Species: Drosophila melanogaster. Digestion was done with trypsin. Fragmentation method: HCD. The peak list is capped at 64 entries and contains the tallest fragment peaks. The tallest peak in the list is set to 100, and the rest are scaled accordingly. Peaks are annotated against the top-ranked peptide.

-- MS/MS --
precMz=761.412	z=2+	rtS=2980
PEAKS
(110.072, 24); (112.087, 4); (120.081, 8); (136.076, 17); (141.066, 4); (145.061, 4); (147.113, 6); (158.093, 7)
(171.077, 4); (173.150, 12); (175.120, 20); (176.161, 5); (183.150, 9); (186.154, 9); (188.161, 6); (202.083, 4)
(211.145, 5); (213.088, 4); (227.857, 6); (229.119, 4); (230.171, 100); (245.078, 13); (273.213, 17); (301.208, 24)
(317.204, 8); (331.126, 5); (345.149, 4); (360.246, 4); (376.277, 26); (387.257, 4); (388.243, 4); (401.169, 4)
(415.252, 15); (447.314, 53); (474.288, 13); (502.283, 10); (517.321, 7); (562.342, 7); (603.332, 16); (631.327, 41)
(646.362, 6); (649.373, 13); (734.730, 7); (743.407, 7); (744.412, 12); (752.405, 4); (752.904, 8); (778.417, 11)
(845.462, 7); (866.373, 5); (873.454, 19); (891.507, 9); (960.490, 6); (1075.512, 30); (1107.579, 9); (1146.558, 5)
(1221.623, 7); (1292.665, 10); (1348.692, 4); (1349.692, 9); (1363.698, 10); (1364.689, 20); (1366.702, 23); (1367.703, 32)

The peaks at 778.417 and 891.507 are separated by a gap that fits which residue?
A residue mass of 113.084, that of leucine or isoleucine (L/I), matches the observed gap of 113.090.

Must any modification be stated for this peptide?
Yes, namely a TMT 6/10/11-plex tag on the N-terminus and a TMT 6/10/11-plex tag on K10.

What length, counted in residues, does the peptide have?
It contains 10 residues.

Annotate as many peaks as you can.
- 202.083: int. NS
- 230.171: intact tag
- 273.213: a1
- 301.208: b1
- 331.126: int. NSE
- 376.277: y1
- 387.257: a2
- 415.252: b2
- 447.314: y2
- 474.288: a3
- 502.283: b3
- 562.342: y3
- 603.332: a4
- 631.327: b4
- 649.373: y4
- 744.412: b5
- 752.405: precursor-H2O^2
- 752.904: precursor-NH3^2
- 778.417: y5
- 845.462: a6
- 873.454: b6
- 891.507: y6
- 960.490: b7
- 1075.512: b8
- 1107.579: y8
- 1146.558: b9
- 1221.623: y9

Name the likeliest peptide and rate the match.
(+229.16)-ANSELESDAK(+229.16) (prob. 99%)

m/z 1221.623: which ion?
The peak at m/z 1221.623 is the ion y9, which here means the last 9 residues (NSELESDAK), charge 1+.

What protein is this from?
Laminin subunit alpha (LanA, Q00174), residues 2180 to 2189 (shared; other genes: 1).